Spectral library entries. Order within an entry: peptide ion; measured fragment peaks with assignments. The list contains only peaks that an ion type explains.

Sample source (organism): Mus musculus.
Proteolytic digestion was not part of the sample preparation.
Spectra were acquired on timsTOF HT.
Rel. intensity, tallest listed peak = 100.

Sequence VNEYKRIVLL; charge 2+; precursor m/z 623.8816
452.257/13 [b7++]
501.791/51 [b8++]
549.330/11 [b9-H2O++]
558.333/38 [b9++]
574.349/100 [y9++]
613.442/25 [y5+]
614.877/15 [precursor-H2O++]
615.377/16 [precursor-NH3++]
790.427/16 [b6+]
904.603/12 [y7+]
974.581/13 [a8+]
1002.572/12 [b8+]
1033.645/38 [y8+]
Certainty: very high

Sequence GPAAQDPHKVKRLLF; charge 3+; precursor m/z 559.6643
520.842/6 [y8++]
540.241/6 [b6+]
540.651/14 [y14+++]
540.986/23 [y14+++ isotope]
548.362/10 [y4+]
569.369/46 [y9++]
676.452/6 [y5+]
690.906/9 [y11++]
726.428/31 [y12++]
752.945/7 [y13-H2O++]
753.426/7 [y13-NH3++]
753.929/8 [y13-NH3++ isotope]
761.949/100 [y13++]
775.519/16 [y6+]
903.621/10 [y7+]
Certainty: high